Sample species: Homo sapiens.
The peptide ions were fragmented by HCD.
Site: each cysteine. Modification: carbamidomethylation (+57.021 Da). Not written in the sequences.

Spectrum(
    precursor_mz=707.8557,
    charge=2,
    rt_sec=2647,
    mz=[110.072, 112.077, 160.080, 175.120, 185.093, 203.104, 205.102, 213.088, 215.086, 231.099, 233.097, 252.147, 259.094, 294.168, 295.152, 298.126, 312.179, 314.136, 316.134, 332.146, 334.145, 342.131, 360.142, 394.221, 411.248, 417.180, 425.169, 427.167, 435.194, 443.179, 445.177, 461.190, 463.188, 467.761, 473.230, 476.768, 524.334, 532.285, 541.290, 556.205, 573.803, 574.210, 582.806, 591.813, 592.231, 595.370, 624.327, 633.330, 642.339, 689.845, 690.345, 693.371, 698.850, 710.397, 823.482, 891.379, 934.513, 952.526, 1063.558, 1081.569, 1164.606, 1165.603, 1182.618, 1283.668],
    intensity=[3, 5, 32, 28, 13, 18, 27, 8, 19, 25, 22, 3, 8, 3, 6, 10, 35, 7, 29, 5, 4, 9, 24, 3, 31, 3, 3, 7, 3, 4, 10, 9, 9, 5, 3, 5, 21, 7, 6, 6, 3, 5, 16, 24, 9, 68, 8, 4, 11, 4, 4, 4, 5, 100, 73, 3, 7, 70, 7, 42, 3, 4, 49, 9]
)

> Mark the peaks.
y1 +R	175.120
y2 +H	312.179
y3 +V	411.248
y4 +L	524.334
y5 +A	595.370
y6 +D	710.397
y7 +I	823.482
y8 +E	952.526
y8^2	476.768
y9 +E	1081.569
y9^2	541.290
y10 +T	1182.618
y10^2	591.813
y11 +T	1283.668
y11^2	642.339
b2 +MT	233.097
b3 +T	334.145
b4 +E	463.188
b5 +E	592.231
b8 +IDA	891.379
y2-H2O	294.168
y2-NH3	295.152
y3-NH3	394.221
y6-NH3	693.371
y8-H2O	934.513
y8-H2O^2	467.761
y9-H2O	1063.558
y9-H2O^2	532.285
y10-H2O	1164.606
y10-H2O^2	582.806
y11-H2O^2	633.330
b2-H2O	215.086
b3-H2O	316.134
b4-H2O	445.177
a2	205.102
a4	435.194
parent-H2O^2	698.850
int TT-H2O	185.093
int TT	203.104
int TE-H2O	213.088
int TE	231.099
int EE	259.094
int TTE-H2O	314.136
int TTE	332.146
int TEE-H2O	342.131
int TEE	360.142
int TTEE	461.190
int TEEI	473.230
imm(H)	110.072
y10-H2O isotope	1165.603

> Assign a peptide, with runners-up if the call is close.
MTTEEIDALVHR
Estimated confidence: 0.99
Also possible: none

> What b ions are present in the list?
b2, b3, b4, b5 and b8.

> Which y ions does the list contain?
y1, y2, y3, y4, y5, y6, y7, y8, y9, y10 and y11.